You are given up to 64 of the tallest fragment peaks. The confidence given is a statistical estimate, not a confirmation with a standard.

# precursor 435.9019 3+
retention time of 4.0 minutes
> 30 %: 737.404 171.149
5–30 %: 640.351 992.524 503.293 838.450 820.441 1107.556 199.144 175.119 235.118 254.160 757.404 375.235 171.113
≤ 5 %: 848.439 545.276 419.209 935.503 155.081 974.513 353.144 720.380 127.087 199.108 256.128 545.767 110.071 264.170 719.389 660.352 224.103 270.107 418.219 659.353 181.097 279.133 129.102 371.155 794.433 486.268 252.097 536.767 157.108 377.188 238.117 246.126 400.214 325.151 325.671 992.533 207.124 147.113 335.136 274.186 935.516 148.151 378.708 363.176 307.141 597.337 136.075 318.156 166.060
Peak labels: [(175.12, "y1"), (274.19, "y2"), (375.24, "y3"), (503.29, "y4"), (640.35, "y5"), (737.40, "y6"), (838.45, "y7"), (935.50, "y8"), (992.52, "y9"), (1107.56, "y10"), (199.14, "b2"), (157.11, "y1-H2O"), (486.27, "y4-NH3"), (719.39, "y6-H2O"), (720.38, "y6-NH3"), (820.44, "y7-H2O"), (974.51, "y9-H2O"), (545.28, "y10-H2O²⁺"), (545.77, "y10-NH3²⁺"), (171.15, "a2"), (127.09, "int(GP-CO)"), (155.08, "int(GP)"), (171.11, "int(PT-CO)"), (181.10, "int(PT-H2O)"), (199.11, "int(PT)"), (207.12, "int(PH-CO)"), (235.12, "int(PH)"), (238.12, "int(GPT-H2O)"), (256.13, "int(GPT)"), (270.11, "int(DGP)"), (363.18, "int(PHQ)"), (371.16, "int(DGPT)"), (110.07, "immonium H")]
What it could be: {"VVDGPTPHQTVR": "almost certain"}
PTMs: none
Cleavages seen: 10 of 11
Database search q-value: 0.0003
Measured neutral mass: 1304.684 Da

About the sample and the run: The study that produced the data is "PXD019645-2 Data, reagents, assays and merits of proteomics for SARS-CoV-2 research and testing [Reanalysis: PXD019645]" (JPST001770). Digestion enzyme: trypsin. Data were collected on Orbitrap Fusion Lumos.